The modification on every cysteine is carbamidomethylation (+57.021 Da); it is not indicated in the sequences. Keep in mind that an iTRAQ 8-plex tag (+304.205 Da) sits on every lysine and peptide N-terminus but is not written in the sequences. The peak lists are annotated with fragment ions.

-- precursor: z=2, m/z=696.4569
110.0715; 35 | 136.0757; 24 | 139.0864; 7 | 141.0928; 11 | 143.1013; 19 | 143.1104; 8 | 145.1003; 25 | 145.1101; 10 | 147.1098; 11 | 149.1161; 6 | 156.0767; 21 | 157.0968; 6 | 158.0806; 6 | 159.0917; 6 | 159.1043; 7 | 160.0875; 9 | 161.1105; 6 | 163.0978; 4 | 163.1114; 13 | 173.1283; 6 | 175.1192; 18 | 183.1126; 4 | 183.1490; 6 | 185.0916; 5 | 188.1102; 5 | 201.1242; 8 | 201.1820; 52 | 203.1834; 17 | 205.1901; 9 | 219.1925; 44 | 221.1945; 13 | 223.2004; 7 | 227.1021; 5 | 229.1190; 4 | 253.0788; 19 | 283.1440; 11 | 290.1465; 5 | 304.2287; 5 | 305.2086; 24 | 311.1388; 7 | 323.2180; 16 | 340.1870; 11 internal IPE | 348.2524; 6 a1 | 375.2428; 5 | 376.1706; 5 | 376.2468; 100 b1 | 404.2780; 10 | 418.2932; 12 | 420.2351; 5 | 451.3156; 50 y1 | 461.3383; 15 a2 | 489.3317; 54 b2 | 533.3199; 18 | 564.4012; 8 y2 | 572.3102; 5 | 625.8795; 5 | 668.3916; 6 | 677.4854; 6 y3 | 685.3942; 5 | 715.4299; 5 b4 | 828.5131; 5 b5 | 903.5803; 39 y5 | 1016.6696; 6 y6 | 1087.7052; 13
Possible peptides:
- AIPELIK: about even
- AIPEILK: less likely

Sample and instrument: Species sampled: Penaeus vannamei. The sample: material: hepatopancreas; treatment: white spot syndrome virus infection; time: 12 h post infection. Proteolysis was carried out with trypsin. Measured on Q Exactive HF.